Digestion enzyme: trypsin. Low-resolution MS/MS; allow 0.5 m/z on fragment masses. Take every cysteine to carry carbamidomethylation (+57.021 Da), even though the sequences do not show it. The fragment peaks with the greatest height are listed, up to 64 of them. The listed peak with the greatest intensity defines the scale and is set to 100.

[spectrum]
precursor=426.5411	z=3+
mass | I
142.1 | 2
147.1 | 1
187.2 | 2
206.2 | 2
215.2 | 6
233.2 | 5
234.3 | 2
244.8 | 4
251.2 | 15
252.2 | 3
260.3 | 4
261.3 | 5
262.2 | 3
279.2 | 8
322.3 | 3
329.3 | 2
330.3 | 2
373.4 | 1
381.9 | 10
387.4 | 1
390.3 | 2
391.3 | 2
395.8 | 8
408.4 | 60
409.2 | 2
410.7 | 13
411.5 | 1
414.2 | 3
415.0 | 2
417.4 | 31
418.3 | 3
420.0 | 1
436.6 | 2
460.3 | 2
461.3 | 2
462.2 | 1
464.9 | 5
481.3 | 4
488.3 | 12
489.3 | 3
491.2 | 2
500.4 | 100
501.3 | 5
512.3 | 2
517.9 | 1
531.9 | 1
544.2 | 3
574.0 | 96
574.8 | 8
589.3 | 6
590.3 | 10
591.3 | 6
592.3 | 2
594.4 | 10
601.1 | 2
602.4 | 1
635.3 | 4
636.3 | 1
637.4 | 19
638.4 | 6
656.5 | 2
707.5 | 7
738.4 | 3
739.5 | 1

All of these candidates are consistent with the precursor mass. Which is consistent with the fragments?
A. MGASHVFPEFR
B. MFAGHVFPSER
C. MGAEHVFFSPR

Final answer: B, MFAGHVFPSER. b and y ion matches: 4 for A, 12 for B and 3 for C.

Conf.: near certain
Annotated peaks:
m/z 500.4: y9++
m/z 574.0: y10++
m/z 251.2: a2
m/z 488.3: y4
m/z 279.2: b2
m/z 395.8: b7++
m/z 464.9: y8++
m/z 635.3: y5
m/z 489.3: y4 isotope
m/z 544.2: b5
m/z 391.3: y3
m/z 636.3: y5 isotope